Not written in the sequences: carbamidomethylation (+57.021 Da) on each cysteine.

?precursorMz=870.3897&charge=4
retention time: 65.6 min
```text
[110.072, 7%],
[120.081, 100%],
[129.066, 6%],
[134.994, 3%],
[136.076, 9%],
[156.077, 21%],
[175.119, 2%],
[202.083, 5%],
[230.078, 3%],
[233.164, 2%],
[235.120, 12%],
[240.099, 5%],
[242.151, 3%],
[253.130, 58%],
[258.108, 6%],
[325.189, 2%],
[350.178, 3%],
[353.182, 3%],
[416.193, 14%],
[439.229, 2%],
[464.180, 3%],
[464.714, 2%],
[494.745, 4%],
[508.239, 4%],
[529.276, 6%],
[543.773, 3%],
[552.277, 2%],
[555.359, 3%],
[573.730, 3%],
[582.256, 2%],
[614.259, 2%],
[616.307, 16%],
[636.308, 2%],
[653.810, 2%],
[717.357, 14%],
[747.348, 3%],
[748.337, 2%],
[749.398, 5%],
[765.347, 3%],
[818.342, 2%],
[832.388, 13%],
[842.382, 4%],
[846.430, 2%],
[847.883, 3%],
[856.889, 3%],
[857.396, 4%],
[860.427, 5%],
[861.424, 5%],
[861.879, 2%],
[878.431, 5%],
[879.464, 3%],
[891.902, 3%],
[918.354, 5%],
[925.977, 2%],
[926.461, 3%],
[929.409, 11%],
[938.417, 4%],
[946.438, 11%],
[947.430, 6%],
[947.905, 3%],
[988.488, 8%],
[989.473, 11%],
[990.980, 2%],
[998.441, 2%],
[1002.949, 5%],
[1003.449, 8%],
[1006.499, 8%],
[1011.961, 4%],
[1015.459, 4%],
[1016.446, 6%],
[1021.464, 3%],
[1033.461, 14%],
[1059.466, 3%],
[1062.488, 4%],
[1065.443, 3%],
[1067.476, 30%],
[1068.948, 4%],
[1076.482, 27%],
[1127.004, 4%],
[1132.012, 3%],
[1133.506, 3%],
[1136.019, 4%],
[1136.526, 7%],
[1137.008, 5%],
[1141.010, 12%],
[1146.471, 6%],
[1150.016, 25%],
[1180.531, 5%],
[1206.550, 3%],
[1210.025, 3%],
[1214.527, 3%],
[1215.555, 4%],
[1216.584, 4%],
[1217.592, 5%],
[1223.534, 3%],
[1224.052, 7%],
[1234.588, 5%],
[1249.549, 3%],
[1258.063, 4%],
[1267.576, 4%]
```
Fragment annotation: 120.081 -> imm. F | 253.130 -> y2 | 1067.476 -> b17-H2O(2+) | 1076.482 -> b17(2+) | 1150.016 -> b18(2+) | 156.077 -> y1 | 616.307 -> y5 | 717.357 -> y6 | 416.193 -> y3 | 1033.461 -> y9 | 832.388 -> y7 | 235.120 -> y2-H2O | 1141.010 -> b18-H2O(2+) | 946.438 -> y8 | 929.409 -> y8-NH3 | 989.473 -> b8-NH3 | 136.076 -> imm. Y | 988.488 -> b8-H2O | 1003.449 -> b16-NH3(2+) | 1006.499 -> b8 | 110.072 -> imm. H | 529.276 -> y4 | 1016.446 -> y9-NH3 | 258.108 -> b2 | 202.083 -> int. SN | 878.431 -> b7 | 861.424 -> b7-NH3 | 240.099 -> b2-H2O | 1002.949 -> b16-H2O(2+) | 1217.592 -> b10-H2O isotope | 1234.588 -> b10 | 860.427 -> b7-H2O | 1180.531 -> y10 | 1216.584 -> b10-H2O | 494.745 -> b8-H2O(2+) | 1011.961 -> b16(2+) | 938.417 -> b15(2+) | 1015.459 -> y9-H2O | 1258.063 -> b20-H2O(2+) | 857.396 -> b14(2+) isotope | 230.078 -> int. ND | 242.151 -> int. QL | 1223.534 -> b19(2+) | 765.347 -> b6 | 1214.527 -> b19-H2O(2+) | 353.182 -> b3-H2O | 856.889 -> b14(2+) | 1065.443 -> y17-H2O(2+) | 543.773 -> b9-NH3(2+) | 747.348 -> b6-H2O | 350.178 -> y6-H2O(2+) | 464.180 -> int. FSND | 847.883 -> b14-H2O(2+) | 464.714 -> y8-H2O(2+) | 552.277 -> b9(2+) | 582.256 -> y10-NH3(2+) | 748.337 -> b6-NH3
Plausible peptides:
#1 EQLQEHLQPMPEHDYFEFFSNDTSLYPH: 99%
Formula: C158H216N38O50S | Monoisotopic mass: 3477.5248 Da | Precursor error: +1.4 ppm | Intensity explained: 79% | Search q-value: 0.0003 | From protein: Regulator of nonsense transcripts 3B (UPF3B, Q9BZI7) | Location: 65-92 | Protein's organism: Homo sapiens | Measured neutral mass: 3477.530 Da | Peptide ends: one end was not made by the enzyme | Residues whose order the peaks leave open: E1-Q2, L3-H6, P11-D14

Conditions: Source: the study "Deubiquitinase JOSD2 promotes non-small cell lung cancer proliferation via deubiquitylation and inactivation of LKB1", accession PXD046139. organism=Homo sapiens. The sample: material: cell lysate affinity pull-down. The proteins were cleaved with trypsin. Precursors were fragmented using HCD; instrument: Q Exactive Plus.